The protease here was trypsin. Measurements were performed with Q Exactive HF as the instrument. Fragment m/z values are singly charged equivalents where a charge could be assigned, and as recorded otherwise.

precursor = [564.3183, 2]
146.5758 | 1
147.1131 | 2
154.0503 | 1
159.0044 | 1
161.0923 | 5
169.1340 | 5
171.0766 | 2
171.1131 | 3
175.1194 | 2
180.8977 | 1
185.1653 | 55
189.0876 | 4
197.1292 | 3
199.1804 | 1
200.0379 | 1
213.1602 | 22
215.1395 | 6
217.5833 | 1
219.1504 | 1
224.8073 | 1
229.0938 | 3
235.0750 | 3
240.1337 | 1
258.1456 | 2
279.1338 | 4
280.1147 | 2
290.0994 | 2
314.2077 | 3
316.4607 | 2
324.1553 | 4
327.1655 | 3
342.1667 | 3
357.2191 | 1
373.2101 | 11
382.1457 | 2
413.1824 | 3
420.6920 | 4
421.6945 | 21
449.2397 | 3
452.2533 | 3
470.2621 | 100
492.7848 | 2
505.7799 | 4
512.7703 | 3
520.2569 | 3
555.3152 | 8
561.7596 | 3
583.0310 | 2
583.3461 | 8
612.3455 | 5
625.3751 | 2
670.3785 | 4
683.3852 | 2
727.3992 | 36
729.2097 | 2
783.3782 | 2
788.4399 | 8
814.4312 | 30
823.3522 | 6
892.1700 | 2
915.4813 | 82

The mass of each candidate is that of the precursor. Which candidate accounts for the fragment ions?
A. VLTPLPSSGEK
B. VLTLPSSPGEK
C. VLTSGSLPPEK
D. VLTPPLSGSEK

C = VLTSGSLPPEK. The b and y ions that match come to 5 for A, 5 for B, 10 for C and 5 for D.

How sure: almost certain
Ions assigned: y1 = 147.1131 | internal-TS-CO = 161.0923 | internal-TS-H2O = 171.0766 | a2 = 185.1653 | internal-TS = 189.0876 | internal-LT-H2O = 197.1292 | b2 = 213.1602 | internal-LT = 215.1395 | y2-H2O = 258.1456 | b3 = 314.2077 | internal-PPE = 324.1553 | y3 = 373.2101 | y9-H2O^2 = 449.2397 | y4-H2O = 452.2533 | y4 = 470.2621 | y10-H2O^2 = 505.7799 | precursor-H2O^2 = 555.3152 | y5 = 583.3461 | y6 = 670.3785 | y7 = 727.3992 | y8 = 814.4312 | y9 = 915.4813